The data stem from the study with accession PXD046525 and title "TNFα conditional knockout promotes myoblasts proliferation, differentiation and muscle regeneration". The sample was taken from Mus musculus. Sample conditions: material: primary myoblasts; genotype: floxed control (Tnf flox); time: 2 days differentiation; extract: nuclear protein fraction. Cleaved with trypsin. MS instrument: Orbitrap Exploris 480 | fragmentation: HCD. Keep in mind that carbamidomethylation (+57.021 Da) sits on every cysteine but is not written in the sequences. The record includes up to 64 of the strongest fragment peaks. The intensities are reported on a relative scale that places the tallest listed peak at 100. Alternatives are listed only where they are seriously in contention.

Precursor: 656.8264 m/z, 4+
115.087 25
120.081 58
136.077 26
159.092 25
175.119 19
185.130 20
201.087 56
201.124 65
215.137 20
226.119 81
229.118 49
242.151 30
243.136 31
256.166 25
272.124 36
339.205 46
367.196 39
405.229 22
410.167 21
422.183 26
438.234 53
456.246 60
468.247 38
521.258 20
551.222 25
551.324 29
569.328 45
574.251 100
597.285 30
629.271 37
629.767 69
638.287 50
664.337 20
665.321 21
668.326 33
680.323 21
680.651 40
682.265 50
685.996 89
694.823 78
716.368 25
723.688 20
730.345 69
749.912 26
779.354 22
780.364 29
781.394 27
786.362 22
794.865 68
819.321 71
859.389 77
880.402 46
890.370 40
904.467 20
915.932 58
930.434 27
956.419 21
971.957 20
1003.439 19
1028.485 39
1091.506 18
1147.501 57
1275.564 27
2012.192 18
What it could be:
  EAALALPQLEEALQGSLAHMESCR [near certain]
Mods: only the fixed ones
Elemental formula: C110H182N32O38S2
From protein: Prolyl 3-hydroxylase 3 (P3h3, Q8CG70)
Position in protein: 229-252
Taxon: Mus musculus
Annotation:
175.12 y(1)
185.13 AL internal
201.09 b(2)
201.12 SL internal
215.14 LE-CO internal
226.12 PQ internal
242.15 QL internal
243.14 LE internal
256.17 AAL internal
272.12 b(3)
339.21 LPQ internal
367.20 b(4)-H2O
410.17 y(6)++
422.18 y(3)
438.23 b(5)-H2O
456.25 b(5)
468.25 PQLE internal
551.22 y(4)
551.32 b(6)-H2O
569.33 b(6)
574.25 y(10)++
597.29 PQLEE internal
629.27 y(11)-H2O++
629.77 y(11)-NH3++
638.29 y(11)++
668.33 PQLEEA internal
682.27 y(5)
686.00 y(18)+++
694.82 y(12)++
723.69 y(19)+++
730.35 y(13)++
786.36 y(14)-NH3++
794.87 y(14)++
819.32 y(6)
859.39 y(15)++
890.37 y(7)
915.93 y(16)++
1003.44 y(8)
1028.49 y(18)++
1147.50 y(10)
1275.56 y(11)